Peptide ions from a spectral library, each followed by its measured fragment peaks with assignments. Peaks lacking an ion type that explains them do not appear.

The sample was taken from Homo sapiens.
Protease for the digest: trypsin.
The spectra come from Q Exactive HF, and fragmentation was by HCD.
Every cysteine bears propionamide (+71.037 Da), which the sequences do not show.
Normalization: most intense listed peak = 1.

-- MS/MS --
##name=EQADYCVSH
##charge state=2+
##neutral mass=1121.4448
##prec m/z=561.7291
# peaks
84.045:0.57 = Imm-E-H2O
101.071:0.10 = Imm-Q
102.055:0.44 = a1
110.071:0.37 = Imm-H
136.075:0.31 = Imm-Y
156.076:0.64 = y1
225.097:0.16 = y2-H2O
240.097:1.00 = b2-H2O
241.080:0.08 = b2-NH3
243.108:0.75 = y2
258.109:0.16 = b2
311.135:0.22 = b3-H2O
342.176:0.24 = y3
361.153:0.05 = internal CVS
426.161:0.14 = b4-H2O
516.224:0.38 = y4
679.282:0.30 = y5
794.305:0.19 = y6
865.351:0.20 = y7
Confidence in the match: 99%